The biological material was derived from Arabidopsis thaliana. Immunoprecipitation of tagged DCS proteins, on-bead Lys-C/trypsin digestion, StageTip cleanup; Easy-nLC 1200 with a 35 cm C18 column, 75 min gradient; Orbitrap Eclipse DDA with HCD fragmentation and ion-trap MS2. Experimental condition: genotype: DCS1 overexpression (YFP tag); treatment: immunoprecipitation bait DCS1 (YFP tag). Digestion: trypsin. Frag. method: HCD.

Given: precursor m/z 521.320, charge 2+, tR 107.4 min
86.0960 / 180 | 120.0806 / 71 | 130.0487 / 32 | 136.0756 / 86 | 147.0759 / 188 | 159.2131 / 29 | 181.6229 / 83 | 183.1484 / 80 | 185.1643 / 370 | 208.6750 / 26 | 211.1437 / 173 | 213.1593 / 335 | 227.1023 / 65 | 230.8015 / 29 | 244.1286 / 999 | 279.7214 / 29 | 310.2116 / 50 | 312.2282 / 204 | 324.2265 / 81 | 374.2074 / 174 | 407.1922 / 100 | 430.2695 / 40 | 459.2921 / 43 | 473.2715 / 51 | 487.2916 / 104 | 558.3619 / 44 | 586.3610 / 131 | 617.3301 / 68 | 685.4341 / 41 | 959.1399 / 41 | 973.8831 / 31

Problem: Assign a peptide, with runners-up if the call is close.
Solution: LVVLPLYPQ
Confidence: 99%

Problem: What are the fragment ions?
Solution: y1 = 147.0759, y2 = 244.1286, y3 = 407.1922, y5 = 617.3301, b2 = 213.1593, b3 = 312.2282, y1-17 = 130.0487, y2-17 = 227.1023, a2 = 185.1643, internal-LP-28 = 183.1484, internal-LP = 211.1437, internal-VLP = 310.2116, internal-LPL = 324.2265, internal-PLY = 374.2074, internal-LPLY = 487.2916, immonium L/I = 86.0960, immonium Y = 136.0756